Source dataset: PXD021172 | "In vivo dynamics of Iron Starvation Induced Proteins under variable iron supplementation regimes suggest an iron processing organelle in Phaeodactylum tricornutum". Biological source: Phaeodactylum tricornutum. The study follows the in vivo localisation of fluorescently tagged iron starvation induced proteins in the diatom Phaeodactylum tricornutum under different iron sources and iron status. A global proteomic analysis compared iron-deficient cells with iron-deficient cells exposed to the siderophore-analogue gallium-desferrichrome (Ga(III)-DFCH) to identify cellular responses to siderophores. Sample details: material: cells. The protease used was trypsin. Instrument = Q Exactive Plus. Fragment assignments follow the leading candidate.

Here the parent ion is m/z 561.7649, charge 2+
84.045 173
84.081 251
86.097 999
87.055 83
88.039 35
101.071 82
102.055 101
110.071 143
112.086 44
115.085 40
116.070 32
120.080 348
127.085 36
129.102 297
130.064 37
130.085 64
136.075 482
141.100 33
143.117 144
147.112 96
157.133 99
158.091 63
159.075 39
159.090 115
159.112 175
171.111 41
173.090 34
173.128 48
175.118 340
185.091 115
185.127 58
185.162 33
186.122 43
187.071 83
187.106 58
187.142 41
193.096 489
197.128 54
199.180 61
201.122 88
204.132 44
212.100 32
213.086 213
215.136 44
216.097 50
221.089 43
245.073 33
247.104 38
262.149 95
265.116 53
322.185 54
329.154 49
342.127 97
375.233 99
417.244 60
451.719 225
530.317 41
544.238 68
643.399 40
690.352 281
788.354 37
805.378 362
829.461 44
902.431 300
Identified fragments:
ion	m/z
immonium L/I	86.097
a2+	193.096
immonium Y	136.075
y6+	805.378
y1+	175.118
y7+	902.431
y5+	690.352
y7++	451.719
int(PD)	213.086
immonium E-H2O	84.045
immonium W	159.090
int(PD-CO)	185.091
immonium E	102.055
y3+	375.233
int(PDE)	342.127
y2+	262.149
int(LS)	201.122
int(DEWL)	544.238
y1-NH3+	158.091
int(LS-CO)	173.128
immonium R-NH3	112.086
b2+	221.089
y6-NH3+	788.354
immonium D	88.039
int(DE)	245.073
Sequence: GYPDEWLSR [0.99]
PTMs: none; Theoretical neutral mass: 1121.5142 Da; Backbone bonds with an ion: 6 of 8